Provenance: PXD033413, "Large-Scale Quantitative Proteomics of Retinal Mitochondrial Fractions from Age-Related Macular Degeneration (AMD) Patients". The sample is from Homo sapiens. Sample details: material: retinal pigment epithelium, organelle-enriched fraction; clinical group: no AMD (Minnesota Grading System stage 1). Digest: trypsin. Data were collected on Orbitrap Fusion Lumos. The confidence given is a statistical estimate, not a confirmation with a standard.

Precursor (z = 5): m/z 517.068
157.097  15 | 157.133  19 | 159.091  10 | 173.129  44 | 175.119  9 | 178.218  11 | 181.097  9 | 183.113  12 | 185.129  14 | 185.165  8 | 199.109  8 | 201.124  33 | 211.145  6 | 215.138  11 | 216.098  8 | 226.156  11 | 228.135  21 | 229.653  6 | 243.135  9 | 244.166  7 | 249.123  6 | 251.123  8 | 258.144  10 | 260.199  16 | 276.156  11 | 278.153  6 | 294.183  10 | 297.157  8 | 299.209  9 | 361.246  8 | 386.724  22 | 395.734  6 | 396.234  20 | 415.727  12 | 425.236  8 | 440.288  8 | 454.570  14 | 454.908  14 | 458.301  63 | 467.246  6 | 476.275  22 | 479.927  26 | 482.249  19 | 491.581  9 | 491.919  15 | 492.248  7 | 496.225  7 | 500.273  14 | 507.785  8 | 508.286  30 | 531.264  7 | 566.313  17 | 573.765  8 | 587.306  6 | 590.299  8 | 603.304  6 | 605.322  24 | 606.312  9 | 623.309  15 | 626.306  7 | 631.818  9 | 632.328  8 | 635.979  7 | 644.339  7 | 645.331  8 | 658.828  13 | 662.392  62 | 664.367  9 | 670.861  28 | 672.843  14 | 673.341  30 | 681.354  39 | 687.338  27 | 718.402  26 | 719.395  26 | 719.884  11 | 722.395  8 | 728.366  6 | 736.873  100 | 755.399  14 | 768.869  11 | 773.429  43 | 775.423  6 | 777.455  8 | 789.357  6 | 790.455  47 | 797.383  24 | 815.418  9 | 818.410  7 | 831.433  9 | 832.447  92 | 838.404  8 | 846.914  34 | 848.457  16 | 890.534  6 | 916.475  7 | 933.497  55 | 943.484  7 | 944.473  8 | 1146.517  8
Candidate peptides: {"VGAVDADKHHSLGGQYGVQGFPTIK": "probable"}
Cleavages seen: 12 of 24; Protein's organism: Homo sapiens; Measured neutral mass: 2580.304 Da
Peak assignments: 157.097 [b2] | 228.135 [b3] | 229.653 [y4²⁺] | 258.144 [int SLG] | 260.199 [y2] | 294.183 [y5-H2O²⁺] | 361.246 [y3] | 386.724 [y7-H2O²⁺] | 395.734 [y7²⁺] | 440.288 [y4-H2O] | 458.301 [y4] | 491.581 [b15³⁺] | 491.919 [b15³⁺+i] | 644.339 [b13²⁺] | 662.392 [y6] | 672.843 [b14²⁺] | 728.366 [b15-NH3²⁺] | 736.873 [b15²⁺] | 773.429 [y7-NH3] | 790.455 [y7] | 818.410 [b16²⁺] | 838.404 [b17-NH3²⁺] | 846.914 [b17²⁺]